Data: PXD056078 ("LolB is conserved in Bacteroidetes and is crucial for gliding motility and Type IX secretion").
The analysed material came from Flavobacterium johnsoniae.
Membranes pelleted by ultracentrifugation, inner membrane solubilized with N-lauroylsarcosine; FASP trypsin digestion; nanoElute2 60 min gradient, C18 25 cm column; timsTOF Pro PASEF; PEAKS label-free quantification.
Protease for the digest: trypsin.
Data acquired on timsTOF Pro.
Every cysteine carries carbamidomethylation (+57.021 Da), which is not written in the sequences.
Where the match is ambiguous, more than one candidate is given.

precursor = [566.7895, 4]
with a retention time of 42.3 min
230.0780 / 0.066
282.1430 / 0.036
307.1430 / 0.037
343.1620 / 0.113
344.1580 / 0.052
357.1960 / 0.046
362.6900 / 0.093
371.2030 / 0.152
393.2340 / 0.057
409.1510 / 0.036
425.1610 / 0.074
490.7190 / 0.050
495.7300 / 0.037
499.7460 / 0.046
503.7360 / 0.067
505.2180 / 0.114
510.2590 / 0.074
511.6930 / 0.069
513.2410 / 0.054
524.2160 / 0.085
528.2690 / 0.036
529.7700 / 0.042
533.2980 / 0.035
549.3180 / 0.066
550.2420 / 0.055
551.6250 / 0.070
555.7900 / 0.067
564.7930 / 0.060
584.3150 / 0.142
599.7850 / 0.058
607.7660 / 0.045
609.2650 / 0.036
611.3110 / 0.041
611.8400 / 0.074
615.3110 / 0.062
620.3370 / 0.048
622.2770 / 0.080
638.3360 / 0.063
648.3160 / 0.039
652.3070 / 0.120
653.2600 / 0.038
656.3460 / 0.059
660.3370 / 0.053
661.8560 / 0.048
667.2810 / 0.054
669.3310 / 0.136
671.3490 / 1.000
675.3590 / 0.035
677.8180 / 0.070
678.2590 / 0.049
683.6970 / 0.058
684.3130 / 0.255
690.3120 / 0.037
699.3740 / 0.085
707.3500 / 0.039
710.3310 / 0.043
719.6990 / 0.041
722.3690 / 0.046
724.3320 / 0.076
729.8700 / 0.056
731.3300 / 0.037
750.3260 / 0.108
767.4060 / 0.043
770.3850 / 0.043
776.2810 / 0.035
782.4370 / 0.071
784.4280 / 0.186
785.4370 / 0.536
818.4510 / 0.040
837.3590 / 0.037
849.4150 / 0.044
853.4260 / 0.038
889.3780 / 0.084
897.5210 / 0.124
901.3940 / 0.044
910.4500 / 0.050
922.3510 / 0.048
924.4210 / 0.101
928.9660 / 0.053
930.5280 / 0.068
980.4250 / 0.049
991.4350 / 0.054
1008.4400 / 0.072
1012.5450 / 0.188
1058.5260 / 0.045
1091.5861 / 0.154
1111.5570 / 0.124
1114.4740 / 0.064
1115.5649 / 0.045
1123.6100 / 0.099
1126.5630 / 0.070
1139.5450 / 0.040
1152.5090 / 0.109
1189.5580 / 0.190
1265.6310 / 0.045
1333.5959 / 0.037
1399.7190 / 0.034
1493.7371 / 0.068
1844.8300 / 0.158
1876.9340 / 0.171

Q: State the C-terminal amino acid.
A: That is lysine (K).

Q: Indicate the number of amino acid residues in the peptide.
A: Residue count: 21.

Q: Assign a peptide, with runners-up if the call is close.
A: TNATHNLDGTLNDLLSNVSHK (prob. 0.99)

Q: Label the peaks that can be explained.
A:
m/z 371.2030: y3 +SHK
m/z 584.3150: y5 +NV
m/z 671.3490: y6 +S
m/z 784.4280: y7 +L
m/z 897.5210: y8 +L
m/z 1012.5450: y9 +D
m/z 620.3370: y11²⁺ +LN
m/z 699.3740: y13²⁺ +GT
m/z 1876.9340: y17
m/z 683.6970: y19³⁺ +AT
m/z 924.4210: b9
m/z 513.2410: b10²⁺ +T
m/z 684.3130: b13²⁺ +LND
m/z 767.4060: y7-NH3
m/z 661.8560: y12-H2O²⁺
m/z 1008.4400: b10-NH3
m/z 343.1620: NLD internal

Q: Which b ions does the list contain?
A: b9, b10 and b13.

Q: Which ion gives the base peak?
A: Identity of m/z 671.3490: y6 - the last 6 residues (SNVSHK), charge 1+.